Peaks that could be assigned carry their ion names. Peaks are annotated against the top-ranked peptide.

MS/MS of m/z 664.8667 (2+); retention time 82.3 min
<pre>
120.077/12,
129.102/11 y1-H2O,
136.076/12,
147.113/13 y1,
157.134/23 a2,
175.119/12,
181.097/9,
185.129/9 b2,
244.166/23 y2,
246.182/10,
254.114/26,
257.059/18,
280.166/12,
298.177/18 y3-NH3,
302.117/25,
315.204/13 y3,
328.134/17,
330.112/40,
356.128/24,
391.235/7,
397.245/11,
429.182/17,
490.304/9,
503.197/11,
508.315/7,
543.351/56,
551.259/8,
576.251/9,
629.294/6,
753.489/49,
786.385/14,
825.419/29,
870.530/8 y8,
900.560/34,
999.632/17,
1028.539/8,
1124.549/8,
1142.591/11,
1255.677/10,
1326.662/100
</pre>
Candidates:
1) ALGGC[Carbamidomethyl]DLLTIAPK, probability 0.90
Modified residues: carbamidomethylation on C5; Monoisotopic mass: 1327.7170 Da; Mass error: +1.4 ppm; Matched intensity: 16%; Backbone bonds with an ion: 5 of 12; Measured neutral mass: 1327.719 Da; Order taken from the database: A1-L2, G3-C5, D6-I10

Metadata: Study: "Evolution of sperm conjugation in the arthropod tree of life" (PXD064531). The proteins had been digested by trypsin. The mass spectrometer was Orbitrap Fusion Lumos.